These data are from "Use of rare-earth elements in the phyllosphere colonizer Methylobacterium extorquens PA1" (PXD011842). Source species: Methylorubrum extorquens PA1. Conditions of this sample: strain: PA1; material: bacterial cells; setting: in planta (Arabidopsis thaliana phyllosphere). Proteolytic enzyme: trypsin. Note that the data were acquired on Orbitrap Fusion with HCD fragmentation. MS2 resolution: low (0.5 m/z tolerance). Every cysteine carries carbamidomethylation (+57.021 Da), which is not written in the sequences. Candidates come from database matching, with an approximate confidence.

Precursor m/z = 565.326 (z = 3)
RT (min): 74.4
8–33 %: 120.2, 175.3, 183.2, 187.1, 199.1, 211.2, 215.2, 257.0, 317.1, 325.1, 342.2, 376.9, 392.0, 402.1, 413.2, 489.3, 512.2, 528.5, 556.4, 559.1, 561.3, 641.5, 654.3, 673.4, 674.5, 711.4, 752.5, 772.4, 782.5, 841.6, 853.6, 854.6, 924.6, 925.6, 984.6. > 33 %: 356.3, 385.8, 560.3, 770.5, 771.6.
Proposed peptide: LLDVAQAAAAPLATAAAR [firm, 99%]
Modified residues: none; Formula: C74H128N22O23; Backbone bonds with an ion: 12 of 17; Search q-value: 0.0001; Protein: FMN reductase (msuE, A0AAX3WBT0); Location: 172-189; Organism: Methylorubrum extorquens; Observed mass: 1692.956 Da
What each peak is:
175.3 y1
199.1 a2
317.1 y3
342.2 b3
356.3 b7++
385.8 y8++
489.3 y5
512.2 b5
560.3 y6
561.3 y6 isotope
654.3 b14++
673.4 y7
674.5 y7 isotope
711.4 b7
752.5 y8-H2O
770.5 y8
771.6 y8 isotope
782.5 b8
841.6 y9
853.6 b9
924.6 b10